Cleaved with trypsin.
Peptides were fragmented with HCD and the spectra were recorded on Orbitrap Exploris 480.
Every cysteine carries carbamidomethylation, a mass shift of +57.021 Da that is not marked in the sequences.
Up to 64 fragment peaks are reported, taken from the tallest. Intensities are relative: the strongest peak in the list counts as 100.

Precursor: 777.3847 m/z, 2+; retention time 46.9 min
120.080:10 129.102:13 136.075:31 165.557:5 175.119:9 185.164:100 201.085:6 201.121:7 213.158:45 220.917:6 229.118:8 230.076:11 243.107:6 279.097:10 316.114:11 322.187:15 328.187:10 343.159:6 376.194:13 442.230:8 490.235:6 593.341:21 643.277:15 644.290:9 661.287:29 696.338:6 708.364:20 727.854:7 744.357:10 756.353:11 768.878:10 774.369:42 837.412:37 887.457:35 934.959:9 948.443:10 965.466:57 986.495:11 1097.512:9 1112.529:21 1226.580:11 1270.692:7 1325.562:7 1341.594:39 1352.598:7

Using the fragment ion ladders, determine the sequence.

Precursor neutral mass is 1552.755 Da (m/z 777.3847, charge state 2+).

y ladder as read from the C-terminus, with water plus a proton (19.018) as the base:
y1 175.119: +156.101 = R
y2 322.187: +147.068 = F
y ion 593.341: +271.154 = a gap (residues unknown)
y ion 708.364: +115.023 = D
y ion 837.412: +129.048 = E
y ion 965.466: +128.054 = Q
y ion 1112.529: +147.063 = F
y ion 1226.580: +114.051 = N
y ion 1341.594: +115.014 = D
Step from the last y ion to MH+: 212.17 = perhaps L/I + V (order unknown)

The b series goes from the N-terminus, and its starting value is a proton (1.007):
b2 213.158: +212.151 = perhaps L/I + V (order unknown)
b3 328.187: +115.029 = D
b4 442.230: +114.043 = N

So far the sequence reads <212.151>DNFQED<271.154>FR, with masses in place of the unread parts.

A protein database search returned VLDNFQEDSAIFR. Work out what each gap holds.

VL accounts for the 212.151 gap (calc. 212.152).
SAI accounts for the 271.154 gap (calc. 271.153).
Whole peptide: calculated 1552.752 Da, measured 1552.755.

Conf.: secure, 99%
Matched peaks:
mz,ion
120.080,immonium F
175.119,y1
185.164,a2
213.158,b2
229.118,int. LD
230.076,int. DN
322.187,y2
328.187,b3
343.159,int. LDN
442.230,b4
593.341,y5
708.364,y6
727.854,y12++
768.878,prec-NH3++
837.412,y7
948.443,y8-NH3
965.466,y8
1112.529,y9
1226.580,y10
1341.594,y11